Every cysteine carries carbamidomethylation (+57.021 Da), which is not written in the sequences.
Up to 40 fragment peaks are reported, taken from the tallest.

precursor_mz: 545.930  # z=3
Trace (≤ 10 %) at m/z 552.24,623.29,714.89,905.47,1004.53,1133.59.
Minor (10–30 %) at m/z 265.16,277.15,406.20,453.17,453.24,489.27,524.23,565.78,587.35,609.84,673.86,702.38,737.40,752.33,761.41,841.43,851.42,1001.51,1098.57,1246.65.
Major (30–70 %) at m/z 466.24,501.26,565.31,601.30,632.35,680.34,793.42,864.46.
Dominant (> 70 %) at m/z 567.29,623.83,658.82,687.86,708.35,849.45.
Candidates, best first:
  GYVDAEHALDVGYAR (99%)
Calculated monoisotopic mass: 1634.7689 Da
Cleavage: one end was not made by the enzyme
Order not fixed by the main ion series: G1-Y2, G12-R15
Fragment ions: 466.24: y4 | 565.31: y5 +V | 680.34: y6 +D | 793.42: y7 +L | 864.46: y8 +A | 1001.51: y9 +H | 501.26: y9++ | 565.78: y10++ +E | 601.30: y11++ +A | 658.82: y12++ +D | 708.35: y13++ +V

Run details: organism=Myxococcus xanthus DK 1622. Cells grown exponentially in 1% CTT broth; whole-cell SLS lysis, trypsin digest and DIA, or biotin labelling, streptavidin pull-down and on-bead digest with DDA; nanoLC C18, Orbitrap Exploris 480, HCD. Recorded for this sample: strain: DK1622 background; material: cells. Protease for the digest: trypsin. Instrument and fragmentation method: Orbitrap Exploris 480, HCD.